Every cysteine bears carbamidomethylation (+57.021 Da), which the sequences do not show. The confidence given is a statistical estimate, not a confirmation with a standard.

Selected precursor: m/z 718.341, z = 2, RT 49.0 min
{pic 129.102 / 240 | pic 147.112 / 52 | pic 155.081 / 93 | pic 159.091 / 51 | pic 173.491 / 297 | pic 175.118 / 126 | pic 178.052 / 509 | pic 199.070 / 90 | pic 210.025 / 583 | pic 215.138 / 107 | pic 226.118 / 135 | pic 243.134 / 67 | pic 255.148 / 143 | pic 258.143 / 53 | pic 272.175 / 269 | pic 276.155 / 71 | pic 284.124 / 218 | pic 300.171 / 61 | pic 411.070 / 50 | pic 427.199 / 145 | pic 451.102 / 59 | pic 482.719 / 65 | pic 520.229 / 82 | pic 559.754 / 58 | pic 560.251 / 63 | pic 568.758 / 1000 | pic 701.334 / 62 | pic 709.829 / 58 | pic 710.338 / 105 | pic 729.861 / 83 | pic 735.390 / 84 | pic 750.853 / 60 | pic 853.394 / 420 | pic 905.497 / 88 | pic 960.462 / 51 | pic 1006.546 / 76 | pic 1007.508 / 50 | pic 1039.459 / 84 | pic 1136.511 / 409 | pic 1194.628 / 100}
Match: WLPGEPSHENNR
Match confidence: fairly high
Alternative assignments: none close
PTMs: none
Calculated mass: 1434.6640 Da
Explained intensity: 50%
Bond coverage: 4 of 11
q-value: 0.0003
From protein: Macrophage mannose receptor 1 (Mrc1, Q61830)
Location: 448-459
Species: Mus musculus
Neutral mass: 1434.667 Da
Matched peaks: 568.758 -> y10++ | 853.394 -> y7+ | 1136.511 -> y10+ | 272.175 -> a2+ | 284.124 -> PGE internal | 427.199 -> y7++ | 175.118 -> y1+ | 155.081 -> PG internal | 1039.459 -> y9+ | 520.229 -> y9++ | 482.719 -> y8-H2O++ | 560.251 -> y10-NH3++ | 300.171 -> b2+ | 559.754 -> y10-H2O++ | 709.829 -> parent-NH3++ | 159.091 -> imm W

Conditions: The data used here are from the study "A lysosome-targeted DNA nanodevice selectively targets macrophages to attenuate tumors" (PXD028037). The sample was prepared from Mus musculus. Enzyme: trypsin. How were the spectra acquired? On Orbitrap Fusion Lumos, using HCD.